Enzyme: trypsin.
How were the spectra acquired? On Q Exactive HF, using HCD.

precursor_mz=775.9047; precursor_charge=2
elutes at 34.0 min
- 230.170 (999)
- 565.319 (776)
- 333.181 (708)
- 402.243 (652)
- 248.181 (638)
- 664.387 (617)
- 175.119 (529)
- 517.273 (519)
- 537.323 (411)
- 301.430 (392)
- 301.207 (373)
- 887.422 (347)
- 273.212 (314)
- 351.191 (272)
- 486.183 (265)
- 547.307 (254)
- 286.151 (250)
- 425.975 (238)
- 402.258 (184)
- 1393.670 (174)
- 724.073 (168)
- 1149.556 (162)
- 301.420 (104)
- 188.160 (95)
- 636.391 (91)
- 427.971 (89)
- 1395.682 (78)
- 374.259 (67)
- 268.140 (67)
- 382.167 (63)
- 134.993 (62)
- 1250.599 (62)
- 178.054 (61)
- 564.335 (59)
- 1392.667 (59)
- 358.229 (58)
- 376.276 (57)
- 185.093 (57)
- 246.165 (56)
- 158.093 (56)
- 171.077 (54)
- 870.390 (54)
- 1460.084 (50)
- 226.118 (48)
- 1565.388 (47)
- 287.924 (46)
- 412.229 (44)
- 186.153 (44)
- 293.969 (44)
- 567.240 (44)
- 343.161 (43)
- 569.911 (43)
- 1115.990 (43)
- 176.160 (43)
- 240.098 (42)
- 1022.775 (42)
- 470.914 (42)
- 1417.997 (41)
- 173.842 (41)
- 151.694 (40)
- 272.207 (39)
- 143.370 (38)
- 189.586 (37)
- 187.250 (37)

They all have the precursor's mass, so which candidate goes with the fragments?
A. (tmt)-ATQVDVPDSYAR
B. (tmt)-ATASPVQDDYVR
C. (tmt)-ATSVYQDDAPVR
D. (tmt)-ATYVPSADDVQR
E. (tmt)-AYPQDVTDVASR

Chosen: D ((tmt)-ATYVPSADDVQR).

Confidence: 99%
Explained peaks: intact tag = 230.170; b3+ = 565.319; y3+ = 402.243; b4+ = 664.387; y1+ = 175.119; y4+ = 517.273; a3+ = 537.323; b1+ = 301.207; y8+ = 887.422; a1+ = 273.212; int PSADD = 486.183; b3-H2O+ = 547.307; y2-NH3+ = 286.151; b2+ = 402.258; b9+ = 1149.556; a4+ = 636.391; a2+ = 374.259; y11+ = 1250.599; int PS = 185.093; y1-NH3+ = 158.093; y8-NH3+ = 870.390; int DVQ = 343.161